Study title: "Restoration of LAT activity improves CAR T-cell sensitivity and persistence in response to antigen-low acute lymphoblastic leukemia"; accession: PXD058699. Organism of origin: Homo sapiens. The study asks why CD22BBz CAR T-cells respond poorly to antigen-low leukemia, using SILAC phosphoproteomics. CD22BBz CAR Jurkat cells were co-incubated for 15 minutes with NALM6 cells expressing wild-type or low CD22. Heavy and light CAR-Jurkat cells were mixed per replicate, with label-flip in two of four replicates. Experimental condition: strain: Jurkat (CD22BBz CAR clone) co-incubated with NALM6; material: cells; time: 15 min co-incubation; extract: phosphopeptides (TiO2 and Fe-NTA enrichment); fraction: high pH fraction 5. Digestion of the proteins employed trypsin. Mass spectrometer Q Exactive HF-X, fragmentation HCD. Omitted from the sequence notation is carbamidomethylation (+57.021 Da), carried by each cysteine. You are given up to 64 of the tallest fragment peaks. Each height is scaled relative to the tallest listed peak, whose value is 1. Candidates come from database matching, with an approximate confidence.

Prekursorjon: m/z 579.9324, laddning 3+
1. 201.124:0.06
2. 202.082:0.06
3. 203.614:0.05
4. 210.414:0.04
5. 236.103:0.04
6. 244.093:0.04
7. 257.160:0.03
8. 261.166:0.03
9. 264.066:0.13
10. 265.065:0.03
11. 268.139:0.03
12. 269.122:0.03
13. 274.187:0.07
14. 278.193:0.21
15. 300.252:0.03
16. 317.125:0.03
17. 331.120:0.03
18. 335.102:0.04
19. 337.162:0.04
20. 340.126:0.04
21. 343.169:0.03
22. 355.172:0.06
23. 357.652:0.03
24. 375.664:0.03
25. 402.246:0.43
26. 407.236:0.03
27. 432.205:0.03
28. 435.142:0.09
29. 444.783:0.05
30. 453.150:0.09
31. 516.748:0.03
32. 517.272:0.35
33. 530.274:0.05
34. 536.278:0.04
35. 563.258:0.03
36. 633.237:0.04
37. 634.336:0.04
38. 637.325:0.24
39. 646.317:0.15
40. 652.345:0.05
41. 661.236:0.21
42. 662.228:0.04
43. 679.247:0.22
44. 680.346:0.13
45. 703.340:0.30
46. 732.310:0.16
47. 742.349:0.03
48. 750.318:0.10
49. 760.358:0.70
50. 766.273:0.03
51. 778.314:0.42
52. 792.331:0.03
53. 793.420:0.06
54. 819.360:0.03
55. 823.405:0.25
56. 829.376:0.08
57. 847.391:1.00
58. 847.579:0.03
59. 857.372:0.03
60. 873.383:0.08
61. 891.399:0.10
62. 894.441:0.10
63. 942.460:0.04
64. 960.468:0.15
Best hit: ERS[Phospho]PEVLSGGEDGAVR
Probability correct: 99%
Competing matches: none
Molecular formula: C67H113N22O30P
Theoretical neutral mass: 1736.7731 Da
Precursor error: +1.3 ppm
Matched intensity: 71%
Protein match: THO complex subunit 6 (THOC6, Q86W42)
Location: 178-193
Organism: Homo sapiens
Observed mass: 1736.775 Da
Assigned peaks: 201.124 -> internal-LS, 202.082 -> internal-SGG, 244.093 -> internal-GGE, 257.160 -> y2-NH3, 268.139 -> b2-H2O, 269.122 -> b2-NH3, 274.187 -> y2, 331.120 -> b5-H2O++, 340.126 -> b5++, 343.169 -> y7-H2O++, 355.172 -> b3-H3PO4, 402.246 -> y4, 435.142 -> b3-H2O, 453.150 -> b3, 517.272 -> y5, 530.274 -> y11++, 646.317 -> y6, 661.236 -> b5-H2O, 679.247 -> b5, 703.340 -> y7, 742.349 -> y8-H2O, 750.318 -> a6, 760.358 -> y8, 778.314 -> b6, 793.420 -> b7-H3PO4, 829.376 -> y9-H2O, 847.391 -> y9, 873.383 -> b7-H2O, 891.399 -> b7, 942.460 -> y10-H2O, 960.468 -> y10